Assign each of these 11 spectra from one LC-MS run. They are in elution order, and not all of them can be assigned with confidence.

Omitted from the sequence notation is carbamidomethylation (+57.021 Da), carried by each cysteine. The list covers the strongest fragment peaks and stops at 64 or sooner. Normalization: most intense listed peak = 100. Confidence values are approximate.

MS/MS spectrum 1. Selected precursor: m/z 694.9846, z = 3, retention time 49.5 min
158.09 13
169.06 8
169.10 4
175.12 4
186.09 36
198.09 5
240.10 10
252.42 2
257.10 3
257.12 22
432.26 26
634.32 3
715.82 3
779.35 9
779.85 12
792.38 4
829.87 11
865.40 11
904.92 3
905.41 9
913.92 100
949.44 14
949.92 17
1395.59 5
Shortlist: unidentified
Measured neutral mass: 2081.932 Da

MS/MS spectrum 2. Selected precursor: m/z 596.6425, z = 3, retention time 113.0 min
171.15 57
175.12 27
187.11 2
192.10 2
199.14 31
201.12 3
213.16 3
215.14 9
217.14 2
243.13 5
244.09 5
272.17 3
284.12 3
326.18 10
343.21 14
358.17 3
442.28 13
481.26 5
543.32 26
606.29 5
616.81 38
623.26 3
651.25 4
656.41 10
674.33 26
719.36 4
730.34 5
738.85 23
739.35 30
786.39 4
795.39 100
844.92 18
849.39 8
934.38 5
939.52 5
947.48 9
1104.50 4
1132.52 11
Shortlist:
  VVLEDAAEPGEITVPAR with a sodium ion in place of a proton (+21.982 Da); the site is not settled - 0.90
Measured neutral mass: 1786.906 Da
Peak labels:
175.12	y1 +R
343.21	y3 +PA
442.28	y4 +V
543.32	y5 +T
656.41	y6 +I
939.52	y9 +PGE
616.81	y12 2+ +AAE[+21.9819]
674.33	y13 2+ +D
738.85	y14 2+ +E
795.39	y15 2+ +L
844.92	y16 2+ +V
199.14	b2 +VV
849.39	b8
326.18	y3-NH3
730.34	y14-NH3 2+
786.39	y15-H2O 2+
171.15	a2
201.12	int TV
213.16	int VL
215.14	int IT
243.13	int LE
284.12	int PGE
739.35	y14 2+ isotope

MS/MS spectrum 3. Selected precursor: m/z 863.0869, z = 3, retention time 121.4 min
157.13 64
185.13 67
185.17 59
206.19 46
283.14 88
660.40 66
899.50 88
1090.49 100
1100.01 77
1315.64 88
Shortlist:
  AIQYDTYGVM[+15.9949]LPKPEASSEVSER selected as M+1 - 0.60
Measured neutral mass: 2586.239 Da (M+1 peak)
Peak labels:
1090.49	y10
1315.64	y12 +PK
185.13	b2 +AI
157.13	a2

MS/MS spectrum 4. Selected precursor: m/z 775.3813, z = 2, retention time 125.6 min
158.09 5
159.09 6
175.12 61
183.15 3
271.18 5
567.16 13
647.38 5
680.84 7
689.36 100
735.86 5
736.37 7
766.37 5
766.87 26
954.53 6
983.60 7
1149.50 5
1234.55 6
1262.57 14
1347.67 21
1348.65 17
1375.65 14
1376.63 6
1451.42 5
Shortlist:
  GDNEEQNVGIALLR with a sodium ion in place of a proton (+21.982 Da); the site is not settled - 0.30
Measured neutral mass: 1548.748 Da
Peak labels:
175.12	y1 +R
983.60	y9
567.16	b5
1149.50	b11
1262.57	b12 +L
1375.65	b13 +L
158.09	y1-NH3
271.18	y2-NH3
766.37	precursor-H2O 2+
766.87	precursor-NH3 2+

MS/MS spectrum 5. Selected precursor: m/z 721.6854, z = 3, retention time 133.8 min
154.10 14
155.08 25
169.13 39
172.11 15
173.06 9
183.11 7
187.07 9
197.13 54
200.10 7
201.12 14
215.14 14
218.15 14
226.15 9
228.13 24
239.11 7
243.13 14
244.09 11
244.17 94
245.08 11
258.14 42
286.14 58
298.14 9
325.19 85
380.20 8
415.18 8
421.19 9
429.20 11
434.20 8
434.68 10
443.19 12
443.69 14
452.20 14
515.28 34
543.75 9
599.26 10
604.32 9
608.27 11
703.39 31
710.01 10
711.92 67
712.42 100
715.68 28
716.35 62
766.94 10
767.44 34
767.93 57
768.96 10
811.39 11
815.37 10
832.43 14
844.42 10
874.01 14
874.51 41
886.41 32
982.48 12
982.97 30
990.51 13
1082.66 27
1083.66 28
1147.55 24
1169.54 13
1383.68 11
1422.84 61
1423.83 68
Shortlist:
  QAGGEISHTISEVEVSCLPK + a sodium ion in place of a proton (+21.982 Da) (site open) - 0.40
Measured neutral mass: 2162.034 Da
Peak labels:
244.17	y2 +PK
604.32	y5 +SCL
703.39	y6 +V
832.43	y7 +E
1169.54	y10 +SE[+21.9819]V
1383.68	y12 +TI
982.48	y18 2+
200.10	b2 +QA
443.19	b5 +GGE
226.15	y2-H2O
239.11	b3-H2O
608.27	b12-NH3 2+
815.37	b16-NH3 2+
172.11	a2
715.68	precursor-H2O 3+

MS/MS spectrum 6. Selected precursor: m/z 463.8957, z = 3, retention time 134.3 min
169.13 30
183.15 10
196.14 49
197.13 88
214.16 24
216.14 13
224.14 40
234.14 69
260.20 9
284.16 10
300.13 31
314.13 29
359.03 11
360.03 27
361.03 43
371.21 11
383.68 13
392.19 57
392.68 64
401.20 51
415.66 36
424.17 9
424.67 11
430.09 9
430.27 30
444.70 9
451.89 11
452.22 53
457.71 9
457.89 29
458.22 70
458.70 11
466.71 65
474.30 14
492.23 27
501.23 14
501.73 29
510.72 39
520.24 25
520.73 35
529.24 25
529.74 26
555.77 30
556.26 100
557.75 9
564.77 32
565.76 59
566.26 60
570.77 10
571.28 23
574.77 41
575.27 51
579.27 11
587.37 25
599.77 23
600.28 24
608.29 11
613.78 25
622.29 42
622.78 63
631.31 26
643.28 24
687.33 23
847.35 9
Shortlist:
  QLFAEYGLPVSK, carrying a calcium ion in place of two protons (+37.947 Da) at an undetermined site - 0.40
Measured neutral mass: 1388.665 Da
Peak labels:
234.14	y2 +SK
430.27	y4 +PV
501.23	y9 2+
574.77	y10 2+ +F
631.31	y11 2+ +L
216.14	y2-H2O
492.23	y9-H2O 2+
565.76	y10-H2O 2+
566.26	y10-NH3 2+
224.14	b2-H2O
371.21	b3-H2O
214.16	a2
457.89	precursor-H2O 3+
458.22	precursor-NH3 3+
284.16	int PVS
575.27	y10 2+ isotope

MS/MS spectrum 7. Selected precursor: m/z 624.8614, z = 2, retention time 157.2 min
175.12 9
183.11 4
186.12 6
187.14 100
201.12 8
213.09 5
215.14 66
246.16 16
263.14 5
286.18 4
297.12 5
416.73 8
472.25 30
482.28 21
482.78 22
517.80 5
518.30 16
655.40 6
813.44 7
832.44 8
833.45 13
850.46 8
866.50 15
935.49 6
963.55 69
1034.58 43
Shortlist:
  TLAPSLDLVGKI with a sodium ion in place of a proton (+21.982 Da); the site is not settled - 0.40
Measured neutral mass: 1247.708 Da
Peak labels:
866.50	y8
963.55	y9 +P
482.28	y9 2+
1034.58	y10 +A
517.80	y10 2+
215.14	b2 +TL
286.18	b3 +A
833.45	b8
187.14	a2
183.11	int SL-H2O
186.12	int GK
201.12	int SL
482.78	y9 2+ isotope

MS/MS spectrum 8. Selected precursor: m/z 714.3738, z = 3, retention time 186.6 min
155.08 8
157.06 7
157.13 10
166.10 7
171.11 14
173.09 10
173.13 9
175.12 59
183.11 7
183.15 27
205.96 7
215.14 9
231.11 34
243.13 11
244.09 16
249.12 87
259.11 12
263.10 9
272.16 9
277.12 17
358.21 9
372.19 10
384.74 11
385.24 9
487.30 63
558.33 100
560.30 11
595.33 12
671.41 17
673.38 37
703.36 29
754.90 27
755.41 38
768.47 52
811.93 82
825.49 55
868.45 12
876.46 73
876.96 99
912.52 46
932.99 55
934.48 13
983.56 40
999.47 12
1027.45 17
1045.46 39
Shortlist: no peptide assigned
Measured neutral mass: 2140.100 Da

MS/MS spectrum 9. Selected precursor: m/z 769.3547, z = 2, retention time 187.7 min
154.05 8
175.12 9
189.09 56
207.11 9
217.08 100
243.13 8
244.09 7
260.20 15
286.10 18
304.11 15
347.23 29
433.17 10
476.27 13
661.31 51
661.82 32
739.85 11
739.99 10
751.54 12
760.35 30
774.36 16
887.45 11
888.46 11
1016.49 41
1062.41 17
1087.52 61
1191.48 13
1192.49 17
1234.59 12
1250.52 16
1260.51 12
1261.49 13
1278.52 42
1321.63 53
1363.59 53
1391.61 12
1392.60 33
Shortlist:
  SESFAELFEESLK with a sodium ion in place of a proton (+21.982 Da); the site is not settled - 0.90
Measured neutral mass: 1536.695 Da
Peak labels:
260.20	y2 +LK
347.23	y3 +S
476.27	y4 +E
774.36	y6 +FE[+21.9819]
887.45	y7 +L
1016.49	y8 +E
1087.52	y9 +A
1234.59	y10 +F
1321.63	y11 +S
661.31	y11 2+
217.08	b2 +SE
304.11	b3 +S
1191.48	b10
1278.52	b11 +S
1391.61	b12 +L
286.10	b3-H2O
433.17	b4-H2O
1260.51	b11-H2O
189.09	a2
1250.52	a11
760.35	precursor-H2O 2+
243.13	int EL
888.46	y7 isotope

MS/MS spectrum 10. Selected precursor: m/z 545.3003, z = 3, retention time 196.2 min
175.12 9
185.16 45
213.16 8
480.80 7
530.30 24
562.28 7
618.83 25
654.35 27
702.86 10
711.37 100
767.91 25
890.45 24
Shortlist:
  VLNALLDEITGALNR plus a sodium ion in place of a proton (+21.982 Da), site not determined - 0.90
Measured neutral mass: 1632.879 Da
Peak labels:
175.12	y1 +R
530.30	y5
618.83	y11 2+
654.35	y12 2+ +A
711.37	y13 2+ +N
767.91	y14 2+ +L
213.16	b2 +VL
890.45	b8
185.16	a2

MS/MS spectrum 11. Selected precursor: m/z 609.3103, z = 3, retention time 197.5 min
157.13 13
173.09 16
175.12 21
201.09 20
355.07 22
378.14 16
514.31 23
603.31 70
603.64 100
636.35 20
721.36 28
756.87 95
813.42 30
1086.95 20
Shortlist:
  EAIAEAMIPLIGQLYR, carrying a calcium ion in place of two protons (+37.947 Da) at an undetermined site - 0.40
Measured neutral mass: 1824.909 Da
Peak labels:
175.12	y1 +R
636.35	y5
721.36	y12 2+
756.87	y13 2+ +A
813.42	y14 2+ +I
201.09	b2 +EA
173.09	a2
603.31	precursor-H2O 3+
603.64	precursor-NH3 3+

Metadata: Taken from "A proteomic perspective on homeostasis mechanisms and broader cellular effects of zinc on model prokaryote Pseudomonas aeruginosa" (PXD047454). The sample material stems from Pseudomonas aeruginosa PAO1. Cell pellets lysed in HEPES/SDS, benzonase, DTT/iodoacetamide, magnetic bead (SP3-like) clean-up, trypsin digestion; C18 nanoLC 240-min gradient on Q Exactive, DDA top10 and DIA 24 m/z windows. Sample conditions: material: cells; medium: M9 minimal medium; time: 16 h (mid-log phase). The sample was digested using trypsin. Analysis was carried out on Q Exactive.